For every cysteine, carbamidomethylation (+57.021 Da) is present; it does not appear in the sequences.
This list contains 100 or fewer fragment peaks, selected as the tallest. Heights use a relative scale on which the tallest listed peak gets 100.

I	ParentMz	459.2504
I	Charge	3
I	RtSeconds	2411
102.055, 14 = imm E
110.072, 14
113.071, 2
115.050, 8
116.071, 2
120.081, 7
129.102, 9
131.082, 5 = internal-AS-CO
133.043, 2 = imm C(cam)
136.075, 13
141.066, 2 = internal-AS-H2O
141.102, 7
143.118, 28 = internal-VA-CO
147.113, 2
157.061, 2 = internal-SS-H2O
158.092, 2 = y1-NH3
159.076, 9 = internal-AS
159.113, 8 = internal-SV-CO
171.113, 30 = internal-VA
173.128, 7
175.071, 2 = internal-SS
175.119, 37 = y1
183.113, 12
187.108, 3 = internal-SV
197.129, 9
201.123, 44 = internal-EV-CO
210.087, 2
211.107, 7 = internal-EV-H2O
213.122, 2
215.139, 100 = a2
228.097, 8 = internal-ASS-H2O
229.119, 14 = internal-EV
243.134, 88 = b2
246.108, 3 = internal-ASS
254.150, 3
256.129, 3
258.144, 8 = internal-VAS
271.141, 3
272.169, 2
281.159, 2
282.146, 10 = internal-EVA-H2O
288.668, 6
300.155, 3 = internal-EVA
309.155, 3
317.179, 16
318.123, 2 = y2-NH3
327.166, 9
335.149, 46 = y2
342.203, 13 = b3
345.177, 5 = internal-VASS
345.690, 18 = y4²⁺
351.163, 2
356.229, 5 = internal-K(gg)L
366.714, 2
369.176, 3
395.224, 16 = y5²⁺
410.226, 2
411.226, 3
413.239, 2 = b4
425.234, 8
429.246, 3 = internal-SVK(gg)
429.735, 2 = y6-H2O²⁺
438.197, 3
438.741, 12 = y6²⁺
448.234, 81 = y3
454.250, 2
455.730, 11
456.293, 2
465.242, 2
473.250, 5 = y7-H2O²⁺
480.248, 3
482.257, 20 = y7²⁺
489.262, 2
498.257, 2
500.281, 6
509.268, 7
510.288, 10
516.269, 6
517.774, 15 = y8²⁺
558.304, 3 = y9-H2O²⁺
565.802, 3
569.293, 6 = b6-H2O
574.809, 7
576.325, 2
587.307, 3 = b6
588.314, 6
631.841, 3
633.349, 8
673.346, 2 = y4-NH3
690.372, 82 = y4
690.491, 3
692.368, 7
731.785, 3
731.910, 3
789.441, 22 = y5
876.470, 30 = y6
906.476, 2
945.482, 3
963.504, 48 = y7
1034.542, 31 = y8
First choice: IEVASSVK(gg)LCR - 99%
Molecular formula: C57H102N18O19S | Monoisotopic mass: 1374.7289 Da | Precursor error: +0.3 ppm | Bond coverage: 9 of 10 | Source protein: Sarcoplasmic/endoplasmic reticulum calcium ATPase 2 (Atp2a2, O55143) | Location: 604-614 | Taxon: Mus musculus

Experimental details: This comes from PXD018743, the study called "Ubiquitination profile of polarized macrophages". Source organism: Mus musculus. Recorded for this sample: material: macrophages; treatment: lipopolysaccharide; extract: K-ε-GG ubiquitin remnant peptide enrichment. Enzyme used for proteolysis: trypsin. Instrument: Q Exactive, HCD.